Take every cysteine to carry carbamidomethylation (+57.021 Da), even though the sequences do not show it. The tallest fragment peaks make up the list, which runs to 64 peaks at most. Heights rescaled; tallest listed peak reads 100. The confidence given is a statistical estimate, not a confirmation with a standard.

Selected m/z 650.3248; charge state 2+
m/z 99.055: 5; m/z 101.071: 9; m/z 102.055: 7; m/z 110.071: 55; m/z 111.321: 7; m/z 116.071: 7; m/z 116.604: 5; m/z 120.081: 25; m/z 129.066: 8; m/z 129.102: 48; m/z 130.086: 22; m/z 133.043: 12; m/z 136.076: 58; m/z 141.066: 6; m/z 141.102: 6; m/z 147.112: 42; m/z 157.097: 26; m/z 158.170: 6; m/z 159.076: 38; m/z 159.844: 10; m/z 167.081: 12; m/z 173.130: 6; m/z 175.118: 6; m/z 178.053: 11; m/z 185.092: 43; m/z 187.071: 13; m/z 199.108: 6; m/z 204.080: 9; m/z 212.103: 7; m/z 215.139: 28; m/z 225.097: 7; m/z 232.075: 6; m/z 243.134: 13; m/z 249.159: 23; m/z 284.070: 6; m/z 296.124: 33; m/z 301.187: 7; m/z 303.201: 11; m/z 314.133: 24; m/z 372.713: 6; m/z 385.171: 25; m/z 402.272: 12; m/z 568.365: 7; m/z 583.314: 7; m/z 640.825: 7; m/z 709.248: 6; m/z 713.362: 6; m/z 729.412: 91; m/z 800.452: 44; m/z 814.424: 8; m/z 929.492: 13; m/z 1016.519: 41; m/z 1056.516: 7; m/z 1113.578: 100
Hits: {"DAPSEAPTEVGVK": "near certain, 99%"}
Mass error: -0.3 ppm
Intensity explained: 62%
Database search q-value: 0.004
Protein match: Contactin-1 (CNTN1, Q12860)
Neutral mass: 1298.635 Da
Termini: one end was not made by the enzyme
Stretches of unproven order: D1-A2, P7-E9, G11-V12
Annotated peaks: Imm-E = 102.06, y1-H2O = 129.10, y1-NH3 = 130.09, y1 = 147.11, int VG = 157.10, a2 = 159.08, int PS-H2O = 167.08, int PS = 185.09, b2 = 187.07, int PT = 199.11, int PSE-H2O = 296.12, y3 = 303.20, int PSE = 314.13, int APSE = 385.17, y4 = 402.27, y7 = 729.41, y8 = 800.45, y9 = 929.49, y10 = 1016.52, y11 = 1113.58

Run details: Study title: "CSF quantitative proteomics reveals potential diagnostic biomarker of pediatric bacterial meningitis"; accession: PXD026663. Source organism: Homo sapiens. The sample: material: cerebrospinal fluid. Cleaved with trypsin. The peptides were measured on Q Exactive. Fragment m/z values are singly charged equivalents where a charge could be assigned, and as recorded otherwise.